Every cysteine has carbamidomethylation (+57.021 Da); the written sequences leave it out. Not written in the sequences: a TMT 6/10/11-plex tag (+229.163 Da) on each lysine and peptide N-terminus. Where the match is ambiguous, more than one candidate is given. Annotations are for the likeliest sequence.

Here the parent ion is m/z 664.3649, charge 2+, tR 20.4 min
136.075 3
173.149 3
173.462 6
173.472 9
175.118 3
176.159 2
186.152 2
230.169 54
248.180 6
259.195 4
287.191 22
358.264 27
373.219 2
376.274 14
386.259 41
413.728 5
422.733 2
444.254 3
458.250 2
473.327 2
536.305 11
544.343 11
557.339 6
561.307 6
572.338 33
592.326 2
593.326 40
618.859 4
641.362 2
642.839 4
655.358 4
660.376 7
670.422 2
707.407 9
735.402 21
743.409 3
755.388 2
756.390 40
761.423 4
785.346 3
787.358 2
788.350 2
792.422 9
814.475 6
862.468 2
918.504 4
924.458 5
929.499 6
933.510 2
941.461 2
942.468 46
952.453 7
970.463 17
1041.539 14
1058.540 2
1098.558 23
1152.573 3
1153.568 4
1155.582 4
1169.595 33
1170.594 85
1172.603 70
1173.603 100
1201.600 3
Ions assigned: [(136.075, "Imm-Y"), (230.169, "cleaved tag"), (259.195, "a1"), (287.191, "b1"), (358.264, "a2"), (376.274, "y1"), (386.259, "b2"), (536.305, "y2"), (544.343, "a3"), (572.338, "b3"), (593.326, "y3"), (655.358, "parent-18^2"), (707.407, "a4"), (735.402, "b4"), (756.390, "y4"), (792.422, "b5"), (924.458, "a6"), (942.468, "y5"), (952.453, "b6"), (1041.539, "y6")]
Candidate: GVWYGCK
Match probability: 99%
Matched intensity: 47% | Order taken from the database: none
Apparently also in the isolation window: TTEVTTAEDGSLIATPR (3+), giving y1 175.118, y3 373.219, y4 444.254, y5 557.339, b3 561.307, b4 660.376, y6 670.422, b5 761.423, y8 814.475, b6 862.468, y9 929.499, b7 933.510, y10 1058.540

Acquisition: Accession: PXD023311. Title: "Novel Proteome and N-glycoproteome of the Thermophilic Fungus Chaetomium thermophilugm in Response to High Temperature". Material from Thermochaetoides thermophila was analysed. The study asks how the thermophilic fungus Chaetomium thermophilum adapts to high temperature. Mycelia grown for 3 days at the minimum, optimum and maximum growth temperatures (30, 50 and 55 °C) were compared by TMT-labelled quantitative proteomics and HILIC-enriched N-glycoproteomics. Recorded for this sample: strain: CGMCC 3.17990; material: mycelium; medium: CCM medium; time: 3 days growth; temperature: 30, 50 and 55 °C mixed in one TMT set; fraction: 6. Proteolysis was carried out with trypsin. Fragment spectra were generated by HCD and measured on Q Exactive Plus.